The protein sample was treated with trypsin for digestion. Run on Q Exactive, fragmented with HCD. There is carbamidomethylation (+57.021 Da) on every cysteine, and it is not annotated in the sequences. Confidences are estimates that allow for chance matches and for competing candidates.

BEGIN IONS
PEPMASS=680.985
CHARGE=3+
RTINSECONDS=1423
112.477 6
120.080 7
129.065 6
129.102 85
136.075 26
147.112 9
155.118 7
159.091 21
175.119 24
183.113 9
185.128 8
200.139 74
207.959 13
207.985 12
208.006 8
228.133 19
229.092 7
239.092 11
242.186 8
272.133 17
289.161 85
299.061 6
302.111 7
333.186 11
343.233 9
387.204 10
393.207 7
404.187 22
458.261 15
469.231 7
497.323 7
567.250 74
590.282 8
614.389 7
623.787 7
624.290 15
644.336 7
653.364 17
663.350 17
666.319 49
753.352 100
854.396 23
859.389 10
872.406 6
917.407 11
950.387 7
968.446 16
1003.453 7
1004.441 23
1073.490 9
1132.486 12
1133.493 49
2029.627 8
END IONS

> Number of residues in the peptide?
Number of residues: 17.

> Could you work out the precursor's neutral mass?
With 1.00728 as the proton mass, (m/z − 1.00728) × 3 = 2039.933 Da.

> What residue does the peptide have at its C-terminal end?
R (arginine).

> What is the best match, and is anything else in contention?
1) KITDWNNSNNTSVYDNR, 99%

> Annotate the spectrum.
y1 +R (175.119), y2 +N (289.161), y3 +D (404.187), y4 +Y (567.250), y5 +V (666.319), y6 +S (753.352), y7 +T (854.396), y8 +N (968.446), b2 +KI (242.186), b3 +T (343.233), b4 +D (458.261), b5 +W (644.336), b9 (1073.490), y2-NH3 (272.133), int. NN (229.092), int. DW (302.111), imm. Y (136.075), imm. W (159.091)

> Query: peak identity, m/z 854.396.
m/z 854.396 = y7; the last 7 residues (TSVYDNR), charge 1+.

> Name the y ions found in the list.
y1, y2, y3, y4, y5, y6, y7 and y8.

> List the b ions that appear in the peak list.
b2, b3, b4, b5 and b9.